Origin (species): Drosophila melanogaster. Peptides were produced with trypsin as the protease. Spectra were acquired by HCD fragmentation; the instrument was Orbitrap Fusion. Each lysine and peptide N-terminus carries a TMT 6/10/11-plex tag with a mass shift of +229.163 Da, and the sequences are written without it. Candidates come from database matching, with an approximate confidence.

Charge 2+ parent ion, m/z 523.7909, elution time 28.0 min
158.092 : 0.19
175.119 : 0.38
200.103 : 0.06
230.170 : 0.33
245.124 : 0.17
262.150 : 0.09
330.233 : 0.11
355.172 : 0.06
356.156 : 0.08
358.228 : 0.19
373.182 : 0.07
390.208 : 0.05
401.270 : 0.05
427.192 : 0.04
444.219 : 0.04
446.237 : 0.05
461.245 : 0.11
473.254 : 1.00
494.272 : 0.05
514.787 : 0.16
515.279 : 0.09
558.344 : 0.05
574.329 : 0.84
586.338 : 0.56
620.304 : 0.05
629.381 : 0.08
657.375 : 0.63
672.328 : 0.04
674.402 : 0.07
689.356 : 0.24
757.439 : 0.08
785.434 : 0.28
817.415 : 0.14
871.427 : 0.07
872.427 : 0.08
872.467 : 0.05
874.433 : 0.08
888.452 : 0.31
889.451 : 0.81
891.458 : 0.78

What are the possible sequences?
QDLAQSR (confident, 99%)

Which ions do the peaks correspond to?
175.119 is y1, 262.150 is y2, 390.208 is y3, 461.245 is y4, 574.329 is y5, 689.356 is y6, 358.228 is b1, 473.254 is b2, 586.338 is b3, 657.375 is b4, 785.434 is b5, 872.467 is b6, 158.092 is y1-NH3, 245.124 is y2-NH3, 373.182 is y3-NH3, 444.219 is y4-NH3, 672.328 is y6-NH3, 330.233 is a1, 558.344 is a3, 629.381 is a4, 757.439 is a5, 514.787 is precursor-H2O++, 515.279 is precursor-NH3++, 200.103 is internal AQ, 230.170 is cleaved tag

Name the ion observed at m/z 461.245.
m/z 461.245 = y4; the last 4 residues (AQSR), charge 1+.

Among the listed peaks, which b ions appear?
b1, b2, b3, b4, b5 and b6.

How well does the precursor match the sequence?
-4.5 ppm, based on a calculated m/z of 523.7932.